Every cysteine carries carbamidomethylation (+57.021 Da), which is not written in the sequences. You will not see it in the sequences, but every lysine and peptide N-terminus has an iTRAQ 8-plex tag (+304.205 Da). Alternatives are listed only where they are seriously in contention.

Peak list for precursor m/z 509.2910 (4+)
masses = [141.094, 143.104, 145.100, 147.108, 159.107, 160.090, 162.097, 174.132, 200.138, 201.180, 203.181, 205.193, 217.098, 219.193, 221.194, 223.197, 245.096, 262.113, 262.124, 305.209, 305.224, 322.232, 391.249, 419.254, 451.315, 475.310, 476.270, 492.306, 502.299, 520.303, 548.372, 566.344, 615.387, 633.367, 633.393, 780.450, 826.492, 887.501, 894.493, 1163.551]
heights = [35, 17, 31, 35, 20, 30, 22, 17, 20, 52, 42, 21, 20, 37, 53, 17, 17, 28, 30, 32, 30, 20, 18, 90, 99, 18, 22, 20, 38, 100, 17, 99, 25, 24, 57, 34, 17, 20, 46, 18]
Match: NTLFNLSNFLDK (very strong, 99%)
Chemical formula: C79[13C]14H148N22[15N]2O26
Intensity explained: 39%
Precursor neutral mass: 2033.135 Da
Order not fixed by the main ion series: L3-F4, L6-N8, F9-L10
Matched peaks: b2 at 520.303, y1 at 451.315, y2 at 566.344, b1 at 419.254, b5 at 894.493, b4 at 780.450, whole tag at 305.209, a2 at 492.306, y4 at 826.492

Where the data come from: Sample source (organism): Mus musculus. Conditions of this sample: material: cultured fibroblast cells; time: 24 h treatment; medium: DMEM with 10% fetal bovine serum; mixed in run: normal NIH-3T3 and Ras-transformed NIH-3T3 cells treated with vehicle (DMSO), geldanamycin, PU-H71 or pochoxime A. Proteins were proteolysed with trypsin. The experiment used TripleTOF 5600 as its mass spectrometer.